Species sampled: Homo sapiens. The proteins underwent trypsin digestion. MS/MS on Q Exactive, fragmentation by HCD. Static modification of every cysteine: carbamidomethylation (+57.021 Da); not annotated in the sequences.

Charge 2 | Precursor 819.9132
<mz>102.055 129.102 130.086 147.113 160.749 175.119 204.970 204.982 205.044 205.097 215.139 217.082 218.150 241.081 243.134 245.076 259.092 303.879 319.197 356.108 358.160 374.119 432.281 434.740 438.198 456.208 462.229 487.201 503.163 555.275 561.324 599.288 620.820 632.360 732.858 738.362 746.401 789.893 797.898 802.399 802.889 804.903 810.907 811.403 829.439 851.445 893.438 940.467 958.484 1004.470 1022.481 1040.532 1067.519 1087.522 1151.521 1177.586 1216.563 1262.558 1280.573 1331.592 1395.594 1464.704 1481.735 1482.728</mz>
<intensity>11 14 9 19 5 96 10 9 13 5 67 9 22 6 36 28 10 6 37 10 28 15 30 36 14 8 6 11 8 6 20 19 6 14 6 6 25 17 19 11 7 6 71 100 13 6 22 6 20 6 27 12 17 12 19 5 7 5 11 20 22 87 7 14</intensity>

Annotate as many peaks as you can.
y1 175.119, y4 462.229, y5 599.288, y7 2+ 434.740, y11 2+ 620.820, b5 456.208, b6 555.275, b10 1040.532, b11 1177.586, b14 1464.704, b14 2+ 732.858, y6-NH3 738.362, y7-NH3 851.445, y9-NH3 1067.519, b5-H2O 438.198, precursor-H2O 2+ 810.907, precursor-NH3 2+ 811.403, internal SE 217.082, Imm-E 102.055

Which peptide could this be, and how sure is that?
#1 (-17.03)-QLSSGVSEIRHTADR (prob. 0.99)
Probable co-eluting peptide: LEDEEEM(+15.99)NAELTAK (2+), giving y1 147.113, y2 218.150, b2 243.134, y3 319.197, b3 358.160, y4 432.281, b4 487.201, y5 561.324, y6 632.360, y7 746.401, y8 893.438, y9 1022.481, y10 1151.521, y12 1395.594